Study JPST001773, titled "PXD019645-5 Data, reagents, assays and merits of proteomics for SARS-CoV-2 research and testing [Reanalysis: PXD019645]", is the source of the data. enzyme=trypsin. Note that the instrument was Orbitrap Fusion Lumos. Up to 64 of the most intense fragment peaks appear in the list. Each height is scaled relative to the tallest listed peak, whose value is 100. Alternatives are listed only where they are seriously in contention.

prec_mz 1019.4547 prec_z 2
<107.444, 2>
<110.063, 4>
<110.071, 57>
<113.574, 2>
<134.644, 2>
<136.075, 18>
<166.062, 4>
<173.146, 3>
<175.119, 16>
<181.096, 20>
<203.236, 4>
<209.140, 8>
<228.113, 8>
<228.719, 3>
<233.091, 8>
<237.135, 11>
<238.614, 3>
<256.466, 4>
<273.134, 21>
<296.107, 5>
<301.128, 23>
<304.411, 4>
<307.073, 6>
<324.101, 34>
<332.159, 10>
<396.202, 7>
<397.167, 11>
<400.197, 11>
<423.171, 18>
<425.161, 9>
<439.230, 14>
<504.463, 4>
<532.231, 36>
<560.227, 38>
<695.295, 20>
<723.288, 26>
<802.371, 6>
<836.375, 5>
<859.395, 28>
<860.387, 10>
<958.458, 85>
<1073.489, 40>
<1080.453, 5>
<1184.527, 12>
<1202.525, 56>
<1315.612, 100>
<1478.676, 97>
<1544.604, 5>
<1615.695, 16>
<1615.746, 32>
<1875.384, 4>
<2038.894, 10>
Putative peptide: YC[Carbamidomethyl]VHYLEDVGSFEYTR
Confidence in the match: secure
Mods: carbamidomethylation on C2
Elemental formula: C92H128N22O29S
Monoisotopic mass: 2036.8938 Da
Precursor mass error: +0.5 ppm
Share of listed intensity explained: 84%
Annotation:
mz,ion
110.071,imm(H)
136.075,imm(Y)
175.119,y1
209.140,internal VH-CO
237.135,internal VH
273.134,internal HY-CO
296.107,a2
301.128,internal HY
324.101,b2
397.167,internal C[Carbamidomethyl]VH
400.197,internal VHY
423.171,b3
439.230,y3
532.231,a4
560.227,b4
695.295,a5
723.288,b5
802.371,y6
836.375,b6
859.395,y7
958.458,y8
1073.489,y9
1080.453,b8
1184.527,y10-H2O
1202.525,y10
1315.612,y11
1478.676,y12
1615.746,y13